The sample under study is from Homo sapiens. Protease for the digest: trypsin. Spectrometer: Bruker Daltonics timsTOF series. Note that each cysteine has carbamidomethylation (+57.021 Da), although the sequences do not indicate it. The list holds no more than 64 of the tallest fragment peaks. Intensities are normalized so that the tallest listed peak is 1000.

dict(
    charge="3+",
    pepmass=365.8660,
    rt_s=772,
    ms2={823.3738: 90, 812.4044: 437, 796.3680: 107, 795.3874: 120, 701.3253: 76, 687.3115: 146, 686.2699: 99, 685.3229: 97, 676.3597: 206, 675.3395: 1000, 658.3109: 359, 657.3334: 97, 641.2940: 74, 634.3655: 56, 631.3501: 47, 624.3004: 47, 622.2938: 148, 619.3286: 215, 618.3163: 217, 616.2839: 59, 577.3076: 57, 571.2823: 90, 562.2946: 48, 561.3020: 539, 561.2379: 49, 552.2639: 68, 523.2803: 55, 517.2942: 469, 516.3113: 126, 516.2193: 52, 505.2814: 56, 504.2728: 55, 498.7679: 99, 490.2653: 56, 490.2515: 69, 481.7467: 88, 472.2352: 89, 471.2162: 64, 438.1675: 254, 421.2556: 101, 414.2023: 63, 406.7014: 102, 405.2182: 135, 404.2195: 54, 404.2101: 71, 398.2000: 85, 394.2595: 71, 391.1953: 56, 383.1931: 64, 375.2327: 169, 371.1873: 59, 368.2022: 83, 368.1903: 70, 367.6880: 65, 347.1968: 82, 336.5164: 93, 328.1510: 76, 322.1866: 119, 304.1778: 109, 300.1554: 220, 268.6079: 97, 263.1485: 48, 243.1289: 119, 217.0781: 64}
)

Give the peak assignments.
[(375.2327, "y3 +LSR"), (490.2653, "y4 +D"), (561.3020, "y5 +A"), (675.3395, "y6 +N"), (812.4044, "y7 +H"), (406.7014, "y7++"), (498.7679, "y9++ +AI"), (421.2556, "b4"), (657.3334, "y6-H2O"), (658.3109, "y6-NH3"), (795.3874, "y7-NH3"), (490.2515, "y9-NH3++"), (517.2942, "b5-H2O"), (300.1554, "int(ADL)"), (322.1866, "int(AIH)"), (414.2023, "int(NADL)")]

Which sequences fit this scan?
VAIHNADLSR
Confidence: confident
Could also be: none

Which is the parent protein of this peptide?
Disks large homolog 5 (DLG5, Q8TDM6), residues 328 to 337.

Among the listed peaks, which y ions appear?
y3, y4, y5, y6, y7 and y9.

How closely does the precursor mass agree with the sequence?
Theory gives m/z 365.8684; the error is then -6.5 ppm.